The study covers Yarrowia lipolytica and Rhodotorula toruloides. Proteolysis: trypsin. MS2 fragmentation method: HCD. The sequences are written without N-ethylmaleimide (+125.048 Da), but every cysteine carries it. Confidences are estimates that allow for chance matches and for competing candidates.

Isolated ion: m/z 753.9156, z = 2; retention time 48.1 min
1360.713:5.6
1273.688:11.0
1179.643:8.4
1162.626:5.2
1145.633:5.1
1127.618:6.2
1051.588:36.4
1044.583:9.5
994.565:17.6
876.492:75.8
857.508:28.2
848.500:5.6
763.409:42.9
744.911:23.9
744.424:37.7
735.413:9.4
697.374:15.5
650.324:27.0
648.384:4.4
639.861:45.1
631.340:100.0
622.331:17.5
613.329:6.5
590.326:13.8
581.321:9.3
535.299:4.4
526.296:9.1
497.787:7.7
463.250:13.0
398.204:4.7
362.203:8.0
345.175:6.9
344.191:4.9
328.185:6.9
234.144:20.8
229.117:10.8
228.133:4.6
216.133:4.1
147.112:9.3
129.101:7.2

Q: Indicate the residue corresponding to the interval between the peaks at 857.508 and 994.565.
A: gap=137.057; residue=histidine (H); residue mass=137.059

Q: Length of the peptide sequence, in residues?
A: Number of residues: 14.

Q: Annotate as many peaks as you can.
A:
147.11 y1 +K
234.14 y2 +S
362.20 y3 +Q
463.25 y4 +T
631.34 y6 +PA
744.42 y7 +L
857.51 y8 +L
994.57 y9 +H
497.79 y9 2+
1051.59 y10 +G
526.30 y10 2+
1179.64 y11 +Q
590.33 y11 2+
639.86 y12 2+ +V
697.37 y13 2+ +D
229.12 b2 +LD
328.19 b3 +V
650.32 b6 +QGH
763.41 b7 +L
876.49 b8 +L
1044.58 b10 +PA
1145.63 b11 +T
1273.69 b12 +Q
1360.71 b13 +S
129.10 y1-H2O
216.13 y2-H2O
344.19 y3-H2O
345.18 y3-NH3
613.33 y6-H2O
1162.63 y11-NH3
581.32 y11-H2O 2+
1127.62 b11-H2O
622.33 a6
735.41 a7
848.50 a8
744.91 p-H2O 2+
228.13 internal VQ
398.20 internal PATQ

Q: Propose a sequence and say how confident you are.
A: LDVQGHLLPATQSK
Confidence: 99%
Runners-up: none

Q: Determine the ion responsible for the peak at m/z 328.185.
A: The ion b3 accounts for m/z 328.185: the first 3 residues (LDV), charge 1+.